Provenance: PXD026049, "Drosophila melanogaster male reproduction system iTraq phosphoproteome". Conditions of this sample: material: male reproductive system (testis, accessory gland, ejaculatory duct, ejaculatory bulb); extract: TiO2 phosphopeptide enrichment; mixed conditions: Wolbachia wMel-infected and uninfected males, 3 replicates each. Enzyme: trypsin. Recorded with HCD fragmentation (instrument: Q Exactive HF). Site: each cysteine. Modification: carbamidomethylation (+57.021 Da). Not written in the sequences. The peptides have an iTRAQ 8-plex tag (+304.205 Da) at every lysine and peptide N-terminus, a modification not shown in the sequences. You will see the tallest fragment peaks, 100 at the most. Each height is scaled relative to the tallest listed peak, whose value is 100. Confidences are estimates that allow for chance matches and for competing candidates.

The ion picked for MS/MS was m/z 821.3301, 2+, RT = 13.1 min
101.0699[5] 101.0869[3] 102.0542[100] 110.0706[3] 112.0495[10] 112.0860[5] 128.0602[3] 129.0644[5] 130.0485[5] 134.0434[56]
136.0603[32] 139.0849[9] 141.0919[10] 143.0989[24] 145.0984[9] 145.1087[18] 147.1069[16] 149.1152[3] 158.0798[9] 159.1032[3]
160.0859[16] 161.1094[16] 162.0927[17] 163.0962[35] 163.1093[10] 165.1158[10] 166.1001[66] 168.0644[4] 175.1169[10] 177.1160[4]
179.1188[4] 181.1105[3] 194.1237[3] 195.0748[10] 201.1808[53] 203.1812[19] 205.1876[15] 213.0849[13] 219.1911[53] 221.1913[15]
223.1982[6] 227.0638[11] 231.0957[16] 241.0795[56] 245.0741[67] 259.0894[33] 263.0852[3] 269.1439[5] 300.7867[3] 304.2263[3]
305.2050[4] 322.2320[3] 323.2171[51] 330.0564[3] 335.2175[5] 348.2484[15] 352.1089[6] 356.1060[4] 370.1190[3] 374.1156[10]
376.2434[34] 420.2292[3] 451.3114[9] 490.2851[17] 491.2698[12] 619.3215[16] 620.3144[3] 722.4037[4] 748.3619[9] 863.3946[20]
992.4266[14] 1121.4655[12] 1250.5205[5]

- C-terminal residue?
  Residue: aspartate (D).

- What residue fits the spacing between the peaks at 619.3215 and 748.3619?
  Between the peaks lies a gap of 129.0404, matching glutamate (E), for which the residue mass is 129.0426.

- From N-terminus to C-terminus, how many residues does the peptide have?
  Peptide length = 11 residues.

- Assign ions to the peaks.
  y1 (134.0434), y2 (263.0852), b1 (376.2434), b2 (490.2851), b3 (619.3215), b4 (748.3619), b5 (863.3946), b6 (992.4266), b7 (1121.4655), b8 (1250.5205), y2-H2O (245.0741), y3-H2O (374.1156), a1 (348.2484), imm. E (102.0542)

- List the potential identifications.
  ANEEDEEEEED - high, 99%

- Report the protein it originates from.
  Eukaryotic translation initiation factor 2 subunit 1 (eIF2alpha, P41374), residues 331 to 341.

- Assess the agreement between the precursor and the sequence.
  The mass error is -1.4 ppm, as the calculated m/z is 821.3313.

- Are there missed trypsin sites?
  None were missed.

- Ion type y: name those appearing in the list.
  y1 and y2.